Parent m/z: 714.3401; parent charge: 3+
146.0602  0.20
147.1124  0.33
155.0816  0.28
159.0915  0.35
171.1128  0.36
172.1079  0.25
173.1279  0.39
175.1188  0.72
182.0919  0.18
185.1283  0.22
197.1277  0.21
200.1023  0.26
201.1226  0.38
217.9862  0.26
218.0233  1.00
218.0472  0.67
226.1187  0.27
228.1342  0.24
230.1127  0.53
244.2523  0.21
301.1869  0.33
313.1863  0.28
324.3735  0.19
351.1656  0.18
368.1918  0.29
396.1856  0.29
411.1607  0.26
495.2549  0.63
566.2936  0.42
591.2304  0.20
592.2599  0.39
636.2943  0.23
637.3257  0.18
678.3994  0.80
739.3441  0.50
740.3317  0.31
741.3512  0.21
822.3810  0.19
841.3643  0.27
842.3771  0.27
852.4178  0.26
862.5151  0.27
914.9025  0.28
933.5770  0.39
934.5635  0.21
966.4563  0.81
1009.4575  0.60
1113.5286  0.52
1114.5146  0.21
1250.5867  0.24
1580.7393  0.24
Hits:
  QALFGTSGEHFNLFSGGSER 0.90
Modified residues: none
Elemental formula: C94H137N27O31
Calculated monoisotopic mass: 2139.9974 Da
Error: +0.5 ppm
Share of listed intensity explained: 29%
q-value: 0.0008
Protein: G patch domain-containing protein 1 (GPATCH1, Q9BRR8)
Location: 245-264
Termini: one end was not made by the enzyme
Order not shown by the fragments: Q1-A2, F4-E9, S15-E19
Identified fragments:
146.0602  0.20 (?)
147.1124  0.33 (?)
155.0816  0.28 (?)
159.0915  0.35 (?)
171.1128  0.36 (?)
172.1079  0.25 (a(2))
173.1279  0.39 (?)
175.1188  0.72 (y(1))
182.0919  0.18 (b(2)-H2O)
185.1283  0.22 (?)
197.1277  0.21 (?)
200.1023  0.26 (b(2))
201.1226  0.38 (?)
217.9862  0.26 (?)
218.0233  1.00 (?)
218.0472  0.67 (?)
226.1187  0.27 (?)
228.1342  0.24 (?)
230.1127  0.53 (?)
244.2523  0.21 (?)
301.1869  0.33 (?)
313.1863  0.28 (b(3))
324.3735  0.19 (?)
351.1656  0.18 (?)
368.1918  0.29 (?)
396.1856  0.29 (?)
411.1607  0.26 (int. SGEH)
495.2549  0.63 (?)
566.2936  0.42 (?)
591.2304  0.20 (?)
592.2599  0.39 (y(6))
636.2943  0.23 (b(12)-H2O++)
637.3257  0.18 (?)
678.3994  0.80 (?)
739.3441  0.50 (y(7))
740.3317  0.31 (?)
741.3512  0.21 (?)
822.3810  0.19 (?)
841.3643  0.27 (?)
842.3771  0.27 (?)
852.4178  0.26 (y(8))
862.5151  0.27 (?)
914.9025  0.28 (y(17)++)
933.5770  0.39 (?)
934.5635  0.21 (?)
966.4563  0.81 (y(9))
1009.4575  0.60 (?)
1113.5286  0.52 (y(10))
1114.5146  0.21 (?)
1250.5867  0.24 (y(11))
1580.7393  0.24 (?)

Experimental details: Derived from Homo sapiens. Conditions of this sample: material: cells; extract: streptavidin pull-down of biotinylated proteins. Proteins were cut into peptides with trypsin. The mass spectrometer was Q Exactive HF. Note that fragments of known charge are reported as if singly charged.